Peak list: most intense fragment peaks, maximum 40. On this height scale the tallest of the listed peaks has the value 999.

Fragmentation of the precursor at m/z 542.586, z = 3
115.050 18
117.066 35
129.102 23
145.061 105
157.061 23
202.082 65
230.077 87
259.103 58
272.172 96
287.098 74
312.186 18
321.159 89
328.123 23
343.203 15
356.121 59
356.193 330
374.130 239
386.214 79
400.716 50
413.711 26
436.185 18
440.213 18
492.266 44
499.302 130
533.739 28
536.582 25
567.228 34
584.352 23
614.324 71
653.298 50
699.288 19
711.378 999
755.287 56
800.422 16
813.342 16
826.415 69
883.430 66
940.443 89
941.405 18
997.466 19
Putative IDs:
1) ALRDKTDAGMMDC(+71.04)K (0.40)
2) other (0.60)
Matched peaks: 321.159: y2 +C(+71.04)K, 436.185: y3 +D, 567.228: y4 +M, 755.287: y6 +GM, 584.352: b5, 343.203: b6²⁺ +T, 800.422: b7 +D, 400.716: b7²⁺, 653.298: b12²⁺, 129.102: y1-H2O, 536.582: p-H2O³⁺

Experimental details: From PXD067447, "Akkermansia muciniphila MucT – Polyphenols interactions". The biological source of the sample is Akkermansia muciniphila ATCC BAA-835. Conditions of this sample: strain: MucT (ATCC BAA-835); material: cells; medium: basal medium; treatment: vehicle control; time: 12 h. The protein sample was treated with trypsin for digestion. Instrument and fragmentation method: Orbitrap Exploris 480, HCD.